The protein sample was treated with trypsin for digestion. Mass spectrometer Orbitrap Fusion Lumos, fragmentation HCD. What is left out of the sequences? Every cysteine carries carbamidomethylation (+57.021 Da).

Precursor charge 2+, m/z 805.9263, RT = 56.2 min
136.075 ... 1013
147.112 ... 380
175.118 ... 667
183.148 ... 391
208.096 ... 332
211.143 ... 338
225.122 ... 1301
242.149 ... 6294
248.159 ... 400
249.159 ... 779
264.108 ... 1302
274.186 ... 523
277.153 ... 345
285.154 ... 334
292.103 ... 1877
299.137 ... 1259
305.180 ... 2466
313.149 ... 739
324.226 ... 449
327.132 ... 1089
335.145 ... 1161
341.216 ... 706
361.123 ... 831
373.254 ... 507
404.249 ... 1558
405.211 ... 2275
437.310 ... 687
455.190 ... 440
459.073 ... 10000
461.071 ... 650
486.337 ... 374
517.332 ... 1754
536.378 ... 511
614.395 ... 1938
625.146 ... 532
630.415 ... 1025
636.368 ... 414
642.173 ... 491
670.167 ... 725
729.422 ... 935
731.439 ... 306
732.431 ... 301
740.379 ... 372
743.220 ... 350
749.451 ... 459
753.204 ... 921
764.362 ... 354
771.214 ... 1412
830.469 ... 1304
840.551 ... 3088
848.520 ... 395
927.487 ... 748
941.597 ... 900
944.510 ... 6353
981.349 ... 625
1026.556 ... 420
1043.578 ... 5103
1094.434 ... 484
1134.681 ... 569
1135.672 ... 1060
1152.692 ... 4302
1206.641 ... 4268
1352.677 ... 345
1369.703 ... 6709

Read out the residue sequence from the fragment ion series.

Since the precursor at m/z 805.9263 has charge 2+, its neutral mass is 1609.838 Da.

y ladder, starting at 19.018 for water plus a proton, read from the C-terminus:
y1 175.118: +156.100 = R
y2 274.186: +99.068 = V
y3 373.254: +99.068 = V
y4 486.337: +113.083 = L/I
y5 614.395: +128.058 = Q
y6 729.422: +115.027 = D
y7 830.469: +101.047 = T
y8 944.510: +114.041 = N
y9 1043.578: +99.068 = V
y10 1206.641: +163.063 = Y
y11 1369.703: +163.062 = Y
Last y -> MH+ (whole peptide): 241.14 = perhaps L/I + Q (order unknown)

b series, read from the N-terminus, beginning at a proton (1.007):
b2 242.149: +241.142 = perhaps L/I + Q (order unknown)
b3 405.211: +163.062 = Y

Result: <241.142>YYVNTDQLVVR, incomplete where a mass is shown. L = Leu or Ile.

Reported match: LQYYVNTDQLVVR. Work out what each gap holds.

241.142 Da is LQ, whose residues add up to 241.143.
The peptide's calculated mass is 1609.846 Da.

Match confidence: 0.99
Explained peaks:
136.075 → imm Y
175.118 → y1
225.122 → b2-NH3
242.149 → b2
274.186 → y2
299.137 → int(YY-CO)
327.132 → int(YY)
341.216 → int(QLV)
373.254 → y3
405.211 → b3
455.190 → int(QYY)
486.337 → y4
614.395 → y5
729.422 → y6
740.379 → y12-H2O^2
764.362 → b6-NH3
830.469 → y7
927.487 → y8-NH3
944.510 → y8
1026.556 → y9-NH3
1043.578 → y9
1206.641 → y10
1352.677 → y11-NH3
1369.703 → y11